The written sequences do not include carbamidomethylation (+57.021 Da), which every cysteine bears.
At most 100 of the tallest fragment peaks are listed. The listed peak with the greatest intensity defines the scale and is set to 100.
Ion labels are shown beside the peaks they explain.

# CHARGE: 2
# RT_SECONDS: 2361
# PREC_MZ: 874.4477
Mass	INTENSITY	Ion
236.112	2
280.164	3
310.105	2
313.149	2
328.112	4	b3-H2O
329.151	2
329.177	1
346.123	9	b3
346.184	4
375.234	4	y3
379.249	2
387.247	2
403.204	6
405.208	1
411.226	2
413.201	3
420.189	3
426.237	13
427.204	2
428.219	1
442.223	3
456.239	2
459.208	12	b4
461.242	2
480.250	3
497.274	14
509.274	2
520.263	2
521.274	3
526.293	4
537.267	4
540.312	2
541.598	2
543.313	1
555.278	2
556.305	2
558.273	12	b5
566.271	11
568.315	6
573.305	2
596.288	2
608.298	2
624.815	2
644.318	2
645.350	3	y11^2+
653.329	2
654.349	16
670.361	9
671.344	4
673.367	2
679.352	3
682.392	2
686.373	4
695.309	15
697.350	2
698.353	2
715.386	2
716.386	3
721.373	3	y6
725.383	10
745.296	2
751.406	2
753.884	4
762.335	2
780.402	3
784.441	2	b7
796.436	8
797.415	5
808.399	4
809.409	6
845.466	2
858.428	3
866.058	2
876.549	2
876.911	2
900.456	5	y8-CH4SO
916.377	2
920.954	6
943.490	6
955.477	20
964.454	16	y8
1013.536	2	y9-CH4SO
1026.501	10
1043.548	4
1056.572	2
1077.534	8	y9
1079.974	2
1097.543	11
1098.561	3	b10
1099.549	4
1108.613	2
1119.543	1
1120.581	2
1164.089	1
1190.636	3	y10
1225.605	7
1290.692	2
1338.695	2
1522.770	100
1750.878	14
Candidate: DTEIVLLDQAQM(ox)TVR (fairly high)
Mods: oxidation on M12 | Molecular formula: C73H126N20O27S | Precursor mass error: -0.8 ppm | Share of listed intensity explained: 16% | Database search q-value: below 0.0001

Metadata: Sample: Caulobacter vibrioides NA1000. Conditions of this sample: strain: NA1000; material: whole cells. Digested with trypsin. MS instrument: timsTOF Pro.